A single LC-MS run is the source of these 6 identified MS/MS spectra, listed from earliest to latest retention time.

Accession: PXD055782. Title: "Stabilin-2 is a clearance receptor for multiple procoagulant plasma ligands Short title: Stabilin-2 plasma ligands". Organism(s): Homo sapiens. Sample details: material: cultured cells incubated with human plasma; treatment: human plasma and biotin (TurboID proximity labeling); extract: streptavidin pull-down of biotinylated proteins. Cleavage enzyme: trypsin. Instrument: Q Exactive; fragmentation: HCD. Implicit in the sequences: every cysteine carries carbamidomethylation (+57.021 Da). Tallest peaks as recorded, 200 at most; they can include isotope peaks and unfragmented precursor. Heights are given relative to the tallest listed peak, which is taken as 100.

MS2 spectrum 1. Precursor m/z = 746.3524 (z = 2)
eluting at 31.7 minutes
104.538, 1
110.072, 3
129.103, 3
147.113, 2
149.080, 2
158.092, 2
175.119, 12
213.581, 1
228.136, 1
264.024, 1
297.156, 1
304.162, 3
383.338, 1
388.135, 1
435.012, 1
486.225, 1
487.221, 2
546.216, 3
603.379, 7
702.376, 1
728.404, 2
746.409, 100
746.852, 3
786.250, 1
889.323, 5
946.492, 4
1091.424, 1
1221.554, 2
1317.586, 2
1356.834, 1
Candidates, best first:
* NRCDNNDTTIIR - high
Mods: only the fixed ones
Elemental formula: C57H98N22O23S
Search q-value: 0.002
Protein: Stabilin-2 (STAB2, Q8WWQ8)
Position in protein: 1270-1281
Identified fragments: 175.119: y1, 603.379: y5, 889.323: b7, 946.492: y8, 546.216: b4, 1317.586: b11, 1221.554: y10, 158.092: y1-17, 1091.424: b9

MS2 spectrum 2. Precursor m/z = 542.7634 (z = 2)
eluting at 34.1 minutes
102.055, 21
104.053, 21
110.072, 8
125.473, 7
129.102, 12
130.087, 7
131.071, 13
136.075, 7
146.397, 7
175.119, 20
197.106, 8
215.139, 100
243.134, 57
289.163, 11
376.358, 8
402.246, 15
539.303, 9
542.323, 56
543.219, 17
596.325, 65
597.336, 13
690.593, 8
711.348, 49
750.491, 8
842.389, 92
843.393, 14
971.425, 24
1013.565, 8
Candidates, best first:
* LEMDGHLNR - very high
Mods: none
Elemental formula: C44H73N15O15S
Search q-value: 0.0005
Protein: 45 kDa calcium-binding protein (SDF4, Q9BRK5)
Position in protein: 67-75
Identified fragments: 215.139: a2, 842.389: y7, 596.325: y5, 243.134: b2, 711.348: y6, 971.425: y8, 102.055: Imm-E, 104.053: Imm-M, 175.119: y1, 402.246: y3, 843.393: y7 M+1, 289.163: y2, 539.303: y4, 110.072: Imm-H

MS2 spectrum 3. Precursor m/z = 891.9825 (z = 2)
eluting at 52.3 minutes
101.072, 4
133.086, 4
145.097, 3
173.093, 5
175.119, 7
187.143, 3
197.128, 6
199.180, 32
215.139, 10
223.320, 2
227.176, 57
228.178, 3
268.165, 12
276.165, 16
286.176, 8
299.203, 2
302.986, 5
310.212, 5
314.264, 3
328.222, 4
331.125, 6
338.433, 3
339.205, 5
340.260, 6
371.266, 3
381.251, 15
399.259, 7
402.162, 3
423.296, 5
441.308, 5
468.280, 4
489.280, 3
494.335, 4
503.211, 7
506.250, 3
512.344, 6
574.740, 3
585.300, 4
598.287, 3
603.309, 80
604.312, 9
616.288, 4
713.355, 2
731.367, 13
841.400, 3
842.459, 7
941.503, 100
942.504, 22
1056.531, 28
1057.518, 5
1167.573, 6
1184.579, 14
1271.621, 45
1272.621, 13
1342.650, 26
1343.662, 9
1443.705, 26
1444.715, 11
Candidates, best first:
* LLITASQDPLQPTETR - very high
Mods: none
Elemental formula: C77H131N21O27
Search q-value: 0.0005
Protein: Stabilin-2 (STAB2, Q8WWQ8)
Position in protein: 2405-2420
Identified fragments: 941.503: y8, 603.309: y5, 227.176: b2, 1271.621: y11, 199.180: a2, 1056.531: y9, 1443.705: y13, 1342.650: y12, 942.504: y8 M+1, 276.165: y2, 1184.579: y10, 731.367: y6, 1272.621: y11 M+1, 268.165: int ITA-18, 1444.715: y13 M+1, 215.139: int IT, 604.312: y5 M+1, 1343.662: y12 M+1, 286.176: int ITA, 399.259: int LITA, 175.119: y1, 842.459: b8, 512.344: b5, 331.125: int SQD, 1167.573: y10-17, 197.128: int IT-18, 340.260: b3, 310.212: int LIT-18, 339.205: int PLQ, 423.296: b4-18, 173.093: int TA, 441.308: b4, 494.335: b5-18, 328.222: int LIT, 101.072: Imm-Q, 585.300: y5-18, 145.097: int TA-28, 402.162: int ASQD, 506.250: y4, 228.178: b2 M+1, 187.143: int IT-28, 713.355: y6-18

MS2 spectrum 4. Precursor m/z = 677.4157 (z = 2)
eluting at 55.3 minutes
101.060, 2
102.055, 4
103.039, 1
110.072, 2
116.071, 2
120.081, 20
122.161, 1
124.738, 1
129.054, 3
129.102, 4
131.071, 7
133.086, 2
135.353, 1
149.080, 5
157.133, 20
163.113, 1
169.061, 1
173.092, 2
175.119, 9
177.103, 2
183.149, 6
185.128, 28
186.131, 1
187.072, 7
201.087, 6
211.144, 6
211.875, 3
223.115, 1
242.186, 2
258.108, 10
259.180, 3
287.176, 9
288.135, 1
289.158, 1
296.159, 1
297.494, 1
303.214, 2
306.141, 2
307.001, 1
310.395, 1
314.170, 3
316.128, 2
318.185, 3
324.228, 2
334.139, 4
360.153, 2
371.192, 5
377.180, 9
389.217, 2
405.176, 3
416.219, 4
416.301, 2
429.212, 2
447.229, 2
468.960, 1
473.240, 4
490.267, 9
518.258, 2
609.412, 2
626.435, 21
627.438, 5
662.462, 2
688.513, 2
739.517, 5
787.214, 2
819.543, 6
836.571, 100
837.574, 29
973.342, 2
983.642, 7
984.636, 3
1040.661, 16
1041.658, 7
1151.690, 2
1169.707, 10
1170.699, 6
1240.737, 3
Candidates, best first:
* LAEGFPLPLLKR - very high
Mods: none
Elemental formula: C65H108N16O15
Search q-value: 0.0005
Protein: Lipopolysaccharide-binding protein (LBP, P18428)
Position in protein: 444-455
Identified fragments: 836.571: y7, 837.574: y7 M+1, 185.128: b2, 626.435: y5, 157.133: a2, 120.081: Imm-F, 1040.661: y9, 1169.707: y10, 258.108: int AEG, 490.267: a5, 175.119: y1, 1041.658: y9 M+1, 983.642: y8, 187.072: int EG, 211.144: int PL, 201.087: int AE, 819.543: y7-17, 183.149: int PL-28, 371.192: b4, 739.517: y6, 627.438: y5 M+1, 102.055: Imm-E, 334.139: int EGF, 405.176: int AEGF, 984.636: y8 M+1, 314.170: b3, 1240.737: y11, 416.301: y3, 609.412: y5-17, 518.258: b5, 1151.690: y10-18, 316.128: int EGF-18, 324.228: int LPL, 303.214: y2, 662.462: int PLPLLK, 173.092: int AE-28, 242.186: int LK, 169.061: int EG-18, 296.159: b3-18, 186.131: b2 M+1

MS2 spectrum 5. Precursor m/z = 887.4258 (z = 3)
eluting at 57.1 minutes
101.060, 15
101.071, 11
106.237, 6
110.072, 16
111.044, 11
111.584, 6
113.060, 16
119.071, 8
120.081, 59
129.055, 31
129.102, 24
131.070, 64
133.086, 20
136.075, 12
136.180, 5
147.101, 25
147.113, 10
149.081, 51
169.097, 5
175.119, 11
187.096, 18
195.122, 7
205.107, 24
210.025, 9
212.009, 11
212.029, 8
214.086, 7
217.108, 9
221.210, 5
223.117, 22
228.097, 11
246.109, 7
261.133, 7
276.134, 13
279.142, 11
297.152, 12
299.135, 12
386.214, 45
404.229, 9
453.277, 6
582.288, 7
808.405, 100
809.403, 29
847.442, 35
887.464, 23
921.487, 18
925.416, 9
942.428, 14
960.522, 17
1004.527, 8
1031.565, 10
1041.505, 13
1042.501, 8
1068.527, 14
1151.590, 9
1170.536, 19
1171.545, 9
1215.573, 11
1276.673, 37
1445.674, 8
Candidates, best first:
* (pyro)-QLKDNTCVVEFQFM(ox)LPTSHPNR - high
Mods: cyclisation to pyroglutamate on the N-terminus and oxidation on M14
Elemental formula: C116H178N32O36S2
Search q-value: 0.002
Protein: Acetyl-CoA carboxylase 1 (ACACA, Q13085)
Position in protein: 1170-1191
Identified fragments: 808.405: y7, 120.081: Imm-F, 386.214: y3, 809.403: y7 M+1, 1170.536: b10, 921.487: y8, 110.072: Imm-H, 942.428: b8, 1068.527: y9, 1041.505: b9, 175.119: y1, 101.071: Imm-Q, 1151.590: y10-64, 1171.545: b10 M+1, 925.416: b8-17, 1042.501: b9 M+1, 1445.674: b12, 1004.527: y9-64, 582.288: b5

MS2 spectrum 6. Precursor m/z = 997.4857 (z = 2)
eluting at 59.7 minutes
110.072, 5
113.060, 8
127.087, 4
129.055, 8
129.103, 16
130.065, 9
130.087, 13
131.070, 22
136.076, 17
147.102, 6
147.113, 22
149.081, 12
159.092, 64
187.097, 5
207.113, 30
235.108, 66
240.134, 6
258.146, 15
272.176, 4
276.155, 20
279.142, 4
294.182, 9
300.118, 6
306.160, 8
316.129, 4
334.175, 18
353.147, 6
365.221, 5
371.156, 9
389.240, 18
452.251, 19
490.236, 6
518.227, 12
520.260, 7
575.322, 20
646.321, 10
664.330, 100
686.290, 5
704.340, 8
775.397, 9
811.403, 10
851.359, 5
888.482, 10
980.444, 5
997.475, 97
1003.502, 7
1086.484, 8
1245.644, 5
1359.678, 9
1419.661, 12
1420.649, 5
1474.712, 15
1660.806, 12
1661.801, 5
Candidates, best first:
* AYVWDNNKDLAEWLEK - very high
Mods: none
Elemental formula: C92H132N22O28
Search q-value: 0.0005
Protein: Acetyl-CoA carboxylase 1 (ACACA, Q13085)
Position in protein: 2261-2276
Identified fragments: 235.108: b2, 159.092: Imm-W, 207.113: a2, 147.113: y1, 276.155: y2, 575.322: y4, 334.175: b3, 389.240: y3, 136.076: Imm-Y, 129.103: y1-18, 258.146: y2-18, 1474.712: y12, 130.087: y1-17, 1660.806: y13, 1419.661: b12, 888.482: y7, 775.397: y6, 1359.678: y11, 1003.502: y8, 520.260: b4, 1245.644: y10, 1661.801: y13 M+1, 316.129: int EW